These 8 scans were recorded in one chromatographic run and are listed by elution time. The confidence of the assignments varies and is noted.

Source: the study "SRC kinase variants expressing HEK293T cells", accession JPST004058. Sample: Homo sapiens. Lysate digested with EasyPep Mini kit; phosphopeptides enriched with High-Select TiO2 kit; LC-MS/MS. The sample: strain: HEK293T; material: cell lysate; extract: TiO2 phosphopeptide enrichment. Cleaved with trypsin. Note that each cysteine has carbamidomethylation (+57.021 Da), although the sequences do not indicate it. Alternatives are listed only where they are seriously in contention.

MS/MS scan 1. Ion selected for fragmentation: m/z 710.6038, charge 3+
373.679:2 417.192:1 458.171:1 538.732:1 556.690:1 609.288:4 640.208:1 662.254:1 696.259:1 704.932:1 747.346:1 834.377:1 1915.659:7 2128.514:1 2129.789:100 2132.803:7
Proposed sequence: TLY[Phospho]EHY[Phospho]SGGESHNSSSSK (0.65); else TLY[Phospho]EHYS[Phospho]GGESHNSSSSK (0.15)
Observed mass: 2128.790 Da
Matched peaks (first sequence):
2129.79 → precursor
1915.66 → y(16)
609.29 → y(6)
373.68 → y(7) 2+
417.19 → y(8) 2+
640.21 → b(10)-H2O 2+
538.73 → y(11) 2+
704.93 → precursor-NH3 3+
458.17 → b(3)

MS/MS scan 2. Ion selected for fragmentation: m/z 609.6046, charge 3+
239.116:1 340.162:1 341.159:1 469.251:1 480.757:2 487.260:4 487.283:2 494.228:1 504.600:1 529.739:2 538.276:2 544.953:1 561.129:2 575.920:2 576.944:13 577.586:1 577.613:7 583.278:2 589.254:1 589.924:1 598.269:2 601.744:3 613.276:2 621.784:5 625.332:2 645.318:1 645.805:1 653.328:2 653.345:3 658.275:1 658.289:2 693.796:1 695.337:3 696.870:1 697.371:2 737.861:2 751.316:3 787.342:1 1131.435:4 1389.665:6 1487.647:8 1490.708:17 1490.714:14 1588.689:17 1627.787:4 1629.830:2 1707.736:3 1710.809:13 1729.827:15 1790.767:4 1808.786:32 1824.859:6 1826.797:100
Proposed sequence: THTTALAGRS[Phospho]PS[Phospho]PASGR (0.98)
Formula: C68H117N25O30P2
Species: Homo sapiens
Observed mass: 1825.792 Da
Matched peaks:
1826.80 → precursor
1588.69 → y(15)
1490.71 → y(15)-H3PO4
576.94 → precursor-H3PO4 3+
1487.65 → y(14)
1389.67 → y(14)-H3PO4
621.78 → b(12)-H3PO4 2+
1131.44 → y(10)
487.26 → y(5)
1627.79 → y(16)-H3PO4
601.74 → y(11) 2+
1707.74 → y(16)-H2O
653.35 → y(7)-H3PO4
695.34 → y(14)-H3PO4 2+
751.32 → y(7)
625.33 → b(6)
529.74 → b(10)-H2O 2+
538.28 → b(11)-H3PO4 2+
575.92 → y(16) 3+
693.80 → y(13) 2+
658.28 → y(12) 2+
494.23 → b(5)-H2O
239.12 → b(2)
340.16 → b(3)
469.25 → y(5)-H2O

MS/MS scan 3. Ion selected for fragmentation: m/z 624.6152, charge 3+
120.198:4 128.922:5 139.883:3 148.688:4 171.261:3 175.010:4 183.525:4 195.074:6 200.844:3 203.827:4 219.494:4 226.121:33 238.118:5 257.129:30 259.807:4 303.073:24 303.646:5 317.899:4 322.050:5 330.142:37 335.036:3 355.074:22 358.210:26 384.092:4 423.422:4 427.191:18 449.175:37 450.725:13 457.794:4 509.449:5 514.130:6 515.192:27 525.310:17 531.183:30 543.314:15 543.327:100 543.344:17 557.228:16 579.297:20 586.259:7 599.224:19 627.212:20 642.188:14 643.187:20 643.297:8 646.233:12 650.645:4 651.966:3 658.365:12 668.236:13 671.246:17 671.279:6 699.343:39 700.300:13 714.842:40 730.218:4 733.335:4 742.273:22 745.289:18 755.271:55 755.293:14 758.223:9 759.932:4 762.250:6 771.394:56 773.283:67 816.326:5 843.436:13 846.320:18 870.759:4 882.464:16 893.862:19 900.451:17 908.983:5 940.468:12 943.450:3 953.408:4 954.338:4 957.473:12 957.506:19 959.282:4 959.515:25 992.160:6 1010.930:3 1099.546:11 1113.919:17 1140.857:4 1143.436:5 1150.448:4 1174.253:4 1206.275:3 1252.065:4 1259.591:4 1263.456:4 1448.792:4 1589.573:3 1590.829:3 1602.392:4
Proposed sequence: SY[Phospho]LSGGAGAAGGGGADPGNKK (0.80); else S[Phospho]YLSGGAGAAGGGGADPGNKK (0.20)
Species: Homo sapiens
Observed mass: 1870.824 Da
Matched peaks (first sequence):
543.33 → y(5)
773.28 → b(8)
771.39 → y(19) 2+
755.27 → b(8)-H2O
714.84 → y(18) 2+
531.18 → b(4)
303.07 → a(2)
627.21 → b(6)-H2O
745.29 → a(8)
900.45 → y(10)
843.44 → y(9)
450.73 → y(10) 2+
957.47 → y(11)
658.37 → y(6)
1099.55 → y(13)
1143.44 → b(14)

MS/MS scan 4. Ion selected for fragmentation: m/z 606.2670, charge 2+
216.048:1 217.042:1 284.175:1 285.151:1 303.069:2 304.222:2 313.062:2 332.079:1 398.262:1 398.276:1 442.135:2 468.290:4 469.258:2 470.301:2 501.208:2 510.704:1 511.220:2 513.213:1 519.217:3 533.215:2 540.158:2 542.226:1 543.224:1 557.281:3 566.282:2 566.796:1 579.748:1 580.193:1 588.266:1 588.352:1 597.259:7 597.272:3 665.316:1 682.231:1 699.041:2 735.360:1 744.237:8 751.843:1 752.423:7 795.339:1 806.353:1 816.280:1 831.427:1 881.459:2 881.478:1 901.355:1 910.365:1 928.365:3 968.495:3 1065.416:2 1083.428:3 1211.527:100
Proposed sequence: Y[Phospho]SEFHALHK (0.99)
Formula: C53H75N14O17P
Observed mass: 1210.519 Da
Matched peaks:
1211.53 → precursor
744.24 → b(5)
752.42 → y(6)
597.26 → precursor-H2O 2+
468.29 → y(4)
968.50 → y(8)
557.28 → precursor-H3PO4 2+
928.37 → b(7)
469.26 → internal-FHAL
533.22 → b(8) 2+
881.46 → y(7)
1065.42 → b(8)
313.06 → b(2)-H2O
303.07 → a(2)
501.21 → internal-SEFH
284.18 → y(2)
910.37 → b(7)-H2O

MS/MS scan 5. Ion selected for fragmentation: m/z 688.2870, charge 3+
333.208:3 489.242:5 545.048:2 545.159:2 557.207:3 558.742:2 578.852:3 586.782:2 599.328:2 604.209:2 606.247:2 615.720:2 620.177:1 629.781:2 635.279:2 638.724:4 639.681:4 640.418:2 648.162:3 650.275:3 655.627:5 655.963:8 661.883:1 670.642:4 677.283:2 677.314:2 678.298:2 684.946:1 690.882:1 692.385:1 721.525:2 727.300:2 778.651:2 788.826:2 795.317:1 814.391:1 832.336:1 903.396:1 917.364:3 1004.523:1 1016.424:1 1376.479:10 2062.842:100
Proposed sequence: DRQSLDGFY[Phospho]SHGMGAEGR (0.55)
Observed mass: 2061.839 Da
Matched peaks:
2062.84 → precursor
655.96 → precursor-H3PO4 3+ M+1
655.63 → precursor-H3PO4 3+
489.24 → y(5)
677.31 → y(7)
788.83 → y(14) 2+
832.34 → y(15) 2+

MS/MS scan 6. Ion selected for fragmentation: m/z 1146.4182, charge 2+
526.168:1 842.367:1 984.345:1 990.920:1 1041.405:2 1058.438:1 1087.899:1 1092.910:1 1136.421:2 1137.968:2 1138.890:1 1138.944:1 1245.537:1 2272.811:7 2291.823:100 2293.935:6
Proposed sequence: CAECNQY[Phospho]LDESCTCFVR (0.55)
Observed mass: 2290.822 Da
Matched peaks:
2291.82 → precursor
1041.41 → y(8)-NH3
1058.44 → y(8)
842.37 → y(6)

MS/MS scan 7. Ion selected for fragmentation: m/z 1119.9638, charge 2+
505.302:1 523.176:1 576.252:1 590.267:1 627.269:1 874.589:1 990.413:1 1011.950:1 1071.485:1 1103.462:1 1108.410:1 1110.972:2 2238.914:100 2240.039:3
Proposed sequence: MQMLEDEDDLAY[Phospho]AETEKK (0.55)
Observed mass: 2237.913 Da
Matched peaks:
2238.91 → precursor
1110.97 → precursor-H2O 2+
505.30 → y(4)
990.41 → y(16) 2+

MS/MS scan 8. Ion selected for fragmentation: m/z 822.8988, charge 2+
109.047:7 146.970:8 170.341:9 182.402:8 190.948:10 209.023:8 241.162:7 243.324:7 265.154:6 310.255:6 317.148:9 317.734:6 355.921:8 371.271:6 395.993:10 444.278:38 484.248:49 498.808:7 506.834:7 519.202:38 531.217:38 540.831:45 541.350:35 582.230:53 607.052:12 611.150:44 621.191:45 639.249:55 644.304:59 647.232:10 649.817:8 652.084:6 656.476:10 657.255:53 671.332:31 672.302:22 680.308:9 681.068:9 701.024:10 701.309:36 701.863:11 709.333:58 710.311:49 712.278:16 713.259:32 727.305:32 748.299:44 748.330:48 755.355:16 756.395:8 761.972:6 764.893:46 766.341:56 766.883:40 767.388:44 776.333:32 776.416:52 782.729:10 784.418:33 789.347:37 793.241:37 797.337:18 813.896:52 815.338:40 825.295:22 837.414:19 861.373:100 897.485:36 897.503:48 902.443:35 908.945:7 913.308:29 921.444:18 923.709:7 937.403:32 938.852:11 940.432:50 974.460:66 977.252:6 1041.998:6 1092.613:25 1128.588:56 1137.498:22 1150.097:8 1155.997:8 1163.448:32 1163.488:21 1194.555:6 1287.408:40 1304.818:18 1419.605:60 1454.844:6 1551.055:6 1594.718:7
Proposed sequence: IINTDNLLTEY[Phospho]QK (0.90)
Formula: C69H114N17O27P
Species: Homo sapiens
Observed mass: 1643.783 Da
Matched peaks:
861.37 → y(6)
974.46 → y(7)
766.34 → y(12) 2+
813.90 → precursor-H2O 2+
897.50 → b(8)
767.39 → b(7)-NH3
748.30 → y(5)
701.31 → y(11)-NH3 2+
784.42 → b(7)
671.33 → b(6)
647.23 → y(4)